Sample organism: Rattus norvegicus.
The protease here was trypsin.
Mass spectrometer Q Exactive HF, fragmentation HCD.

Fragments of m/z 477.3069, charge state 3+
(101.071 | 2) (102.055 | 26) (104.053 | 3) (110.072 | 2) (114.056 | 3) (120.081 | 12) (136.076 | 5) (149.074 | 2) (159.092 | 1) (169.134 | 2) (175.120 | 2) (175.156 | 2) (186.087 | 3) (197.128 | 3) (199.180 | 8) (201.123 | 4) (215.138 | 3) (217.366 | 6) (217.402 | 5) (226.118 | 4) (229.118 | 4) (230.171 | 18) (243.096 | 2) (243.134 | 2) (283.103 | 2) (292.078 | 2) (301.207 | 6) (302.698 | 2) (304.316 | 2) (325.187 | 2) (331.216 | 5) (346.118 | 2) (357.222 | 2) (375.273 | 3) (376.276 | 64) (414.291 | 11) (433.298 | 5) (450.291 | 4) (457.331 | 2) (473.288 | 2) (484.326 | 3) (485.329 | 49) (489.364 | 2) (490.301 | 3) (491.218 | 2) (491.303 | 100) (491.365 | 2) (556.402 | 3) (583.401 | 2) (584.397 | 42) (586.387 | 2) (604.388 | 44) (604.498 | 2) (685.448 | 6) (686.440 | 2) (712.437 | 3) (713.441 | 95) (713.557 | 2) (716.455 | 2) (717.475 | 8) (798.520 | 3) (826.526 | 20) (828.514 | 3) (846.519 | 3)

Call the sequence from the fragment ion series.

Given a precursor m/z of 477.3069 and a charge of 3+, the neutral mass equals 1428.899 Da.

With water plus a proton (19.018) as the starting point, the y ladder from the C-terminus reads:
y1 376.276: +357.258 = K(+229.16)
y2 491.303: +115.027 = D
y3 604.388: +113.085 = L/I
y4 717.475: +113.087 = L/I
y5 846.519: +129.044 = E
The last y ion falls 583.39 short of MH+, which corresponds to residues not identified by this step

For the b series, read from the N-terminus and start from a proton (1.007):
b1 301.207: +300.200 = A with the terminal +229.16
b2 414.291: +113.084 = L/I
b3 485.329: +71.038 = A
b4 584.397: +99.068 = V
b5 713.441: +129.044 = E
b6 826.526: +113.085 = L/I
Delta (MH+ - H2O - last b): 585.37 = residues not identified by this step

Sequence matched: (+229.16)-ALAVELLDK(+229.16) (theoretical mass 1428.896 Da). The masses do not tell L from I, so that choice is not read from the ladders.

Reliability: 99%
Peak annotations: 102.055 Imm-E, 201.123 int VE-CO, 215.138 int EL-CO, 229.118 int VE, 230.171 whole tag, 243.134 int EL, 301.207 b1, 302.698 y3++, 376.276 y1, 414.291 b2, 457.331 a3, 485.329 b3, 491.303 y2, 556.402 a4, 584.397 b4, 604.388 y3, 685.448 a5, 713.441 b5, 717.475 y4, 826.526 b6, 846.519 y5